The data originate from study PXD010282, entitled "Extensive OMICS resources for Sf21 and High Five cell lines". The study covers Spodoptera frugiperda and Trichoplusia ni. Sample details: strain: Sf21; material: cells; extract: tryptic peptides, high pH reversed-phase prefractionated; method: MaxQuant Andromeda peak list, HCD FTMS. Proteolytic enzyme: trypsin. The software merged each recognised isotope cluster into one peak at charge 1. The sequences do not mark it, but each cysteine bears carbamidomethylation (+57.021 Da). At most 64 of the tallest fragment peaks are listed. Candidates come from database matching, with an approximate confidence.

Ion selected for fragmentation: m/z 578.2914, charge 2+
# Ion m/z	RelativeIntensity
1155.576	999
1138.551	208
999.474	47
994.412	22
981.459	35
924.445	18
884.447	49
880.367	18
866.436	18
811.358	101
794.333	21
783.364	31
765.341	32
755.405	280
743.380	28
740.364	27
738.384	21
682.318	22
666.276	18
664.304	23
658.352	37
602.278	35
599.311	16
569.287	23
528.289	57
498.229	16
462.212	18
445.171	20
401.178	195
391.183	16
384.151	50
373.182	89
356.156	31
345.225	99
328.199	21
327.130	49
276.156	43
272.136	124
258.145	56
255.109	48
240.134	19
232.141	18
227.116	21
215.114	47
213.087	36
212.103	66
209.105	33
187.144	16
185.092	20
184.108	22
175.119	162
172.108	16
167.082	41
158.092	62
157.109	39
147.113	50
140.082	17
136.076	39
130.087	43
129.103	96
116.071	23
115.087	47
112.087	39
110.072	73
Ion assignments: parent 1155.576; y7 755.405; b3 401.178; y1 175.119; b2 272.136; b7 811.358; y3 345.225; a3 373.182; y1-NH3 158.092; b3-NH3 384.151; y8 884.447; b2-NH3 255.109; y2-NH3 215.114; y9 999.474; y1-H2O 157.109; imm. R-NH3 112.087; y6 658.352; b9 981.459; a7 783.364; b6-H2O 664.304; parent-H2O²⁺ 569.287; b6 682.318; y7-NH3 738.384; b7-NH3 794.333; y3-NH3 328.199; y2 232.141; y8-H2O 866.436; b8 924.445; b4 498.229
Sequences that fit: {"RDEPPSELGR": "very strong"}
Formula: C47H78N16O18; Monoisotopic mass: 1154.5680 Da; Mass error: +0.2 ppm; Cleavages seen: 8 of 9; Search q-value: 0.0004; Neutral mass: 1154.568 Da; Residues whose order the peaks leave open: P5-S6